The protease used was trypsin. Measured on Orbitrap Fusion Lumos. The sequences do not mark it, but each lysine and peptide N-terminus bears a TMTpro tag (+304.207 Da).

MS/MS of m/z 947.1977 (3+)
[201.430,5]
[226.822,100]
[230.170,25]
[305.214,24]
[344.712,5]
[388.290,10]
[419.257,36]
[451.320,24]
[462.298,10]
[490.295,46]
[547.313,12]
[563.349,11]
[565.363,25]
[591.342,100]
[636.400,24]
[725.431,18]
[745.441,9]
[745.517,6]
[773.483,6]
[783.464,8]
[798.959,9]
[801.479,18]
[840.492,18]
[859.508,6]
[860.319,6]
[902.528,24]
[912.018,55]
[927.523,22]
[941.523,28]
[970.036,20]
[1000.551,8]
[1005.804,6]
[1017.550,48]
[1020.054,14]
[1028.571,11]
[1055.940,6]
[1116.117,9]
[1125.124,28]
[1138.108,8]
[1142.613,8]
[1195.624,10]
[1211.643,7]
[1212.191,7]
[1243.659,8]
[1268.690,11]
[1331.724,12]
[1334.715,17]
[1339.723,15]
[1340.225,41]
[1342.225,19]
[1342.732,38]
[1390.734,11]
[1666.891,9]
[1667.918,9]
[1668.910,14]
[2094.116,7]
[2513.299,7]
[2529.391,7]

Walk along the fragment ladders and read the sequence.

With m/z 947.1977 and charge 3+, the precursor has a neutral mass of 2838.571 Da.

y series (read from the C-terminus; start 19.018, water plus a proton):
y1 451.320: +432.302 = K(+304.21)
y2 565.363: +114.043 = N
y3 636.400: +71.037 = A
y4 783.464: +147.064 = F
y5 840.492: +57.028 = G
y6 927.523: +87.031 = S
y7 1028.571: +101.048 = T
y8 1142.613: +114.042 = N
y9 1243.659: +101.046 = T
y10 1390.734: +147.075 = F
Going from the last y ion to the whole peptide (MH+): 1448.84 = unidentified residues

The b series is read from the N-terminus and starts from a proton (1.007):
b1 419.257: +418.250 = N with the terminal +304.21
b2 490.295: +71.038 = A
b3 591.342: +101.047 = T
b5 801.479: +210.137 = a gap (could be L/I + P, in either order)
b6 902.528: +101.049 = T
b7 1017.550: +115.022 = tentatively D

b 1017.550 plus y 1390.734 differs from the neutral mass plus two protons by 432.30 = K(+304.21)

Reading, N- to C-terminus: NAT[210.137]T[115.022]KFTNTSGFANK (unresolved stretches are given as masses).

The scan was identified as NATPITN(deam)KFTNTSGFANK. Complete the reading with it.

Gap 210.137 -> PI (210.137)
Gap 115.022 -> N(deam) (115.027)
Whole peptide: calculated 2838.570 Da, measured 2838.571.

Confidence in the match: firm
Peak identities: 451.320 y1, 565.363 y2, 636.400 y3, 783.464 y4, 840.492 y5, 927.523 y6, 1028.571 y7, 1142.613 y8, 1243.659 y9, 1390.734 y10, 912.018 y11++, 1020.054 y13++, 1125.124 y15++, 419.257 b1, 490.295 b2, 591.342 b3, 801.479 b5, 902.528 b6, 1017.550 b7, 725.431 b8++, 798.959 b9++, 1000.551 b13++, 1138.108 b16++, 1116.117 y15-H2O++, 462.298 a2, 563.349 a3, 773.483 a5, 941.523 prec-NH3+++, 305.214 cleaved tag